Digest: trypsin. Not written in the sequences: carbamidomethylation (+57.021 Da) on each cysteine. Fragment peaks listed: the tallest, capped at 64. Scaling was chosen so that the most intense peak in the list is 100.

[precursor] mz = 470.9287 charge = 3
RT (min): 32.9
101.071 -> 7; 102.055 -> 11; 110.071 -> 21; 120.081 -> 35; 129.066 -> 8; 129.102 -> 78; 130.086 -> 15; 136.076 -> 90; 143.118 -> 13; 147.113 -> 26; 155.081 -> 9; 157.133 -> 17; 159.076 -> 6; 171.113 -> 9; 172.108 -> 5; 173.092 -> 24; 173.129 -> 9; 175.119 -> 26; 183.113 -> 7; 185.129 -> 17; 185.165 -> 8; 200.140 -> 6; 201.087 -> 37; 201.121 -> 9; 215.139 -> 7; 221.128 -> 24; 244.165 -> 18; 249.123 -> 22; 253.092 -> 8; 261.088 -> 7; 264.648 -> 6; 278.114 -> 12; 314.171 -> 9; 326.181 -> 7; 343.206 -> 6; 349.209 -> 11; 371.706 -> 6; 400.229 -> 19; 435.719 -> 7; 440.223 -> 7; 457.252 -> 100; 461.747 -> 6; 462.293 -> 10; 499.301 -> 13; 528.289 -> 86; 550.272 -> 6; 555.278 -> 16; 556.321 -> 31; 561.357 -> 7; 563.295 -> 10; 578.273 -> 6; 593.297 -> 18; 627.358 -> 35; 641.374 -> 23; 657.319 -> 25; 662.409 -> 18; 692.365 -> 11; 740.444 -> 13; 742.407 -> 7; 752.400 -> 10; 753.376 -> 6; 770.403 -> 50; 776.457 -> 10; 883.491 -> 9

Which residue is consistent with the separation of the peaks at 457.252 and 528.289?
Peak-to-peak difference 71.037; matches alanine (A), residue mass 71.037.

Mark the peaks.
175.119: y1+, 343.206: y3+, 172.108: y3++, 400.229: y4+, 457.252: y5+, 528.289: y6+, 264.648: y6++, 641.374: y7+, 657.319: b7+, 770.403: b8+, 883.491: b9+, 326.181: y3-NH3+, 440.223: y5-NH3+, 752.400: b8-H2O+, 753.376: b8-NH3+, 742.407: a8+, 555.278: internal-PEGTGI, 102.055: Imm-E

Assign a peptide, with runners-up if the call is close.
KSPEGTGIIAGGPAR 99%

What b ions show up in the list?
b7, b8 and b9.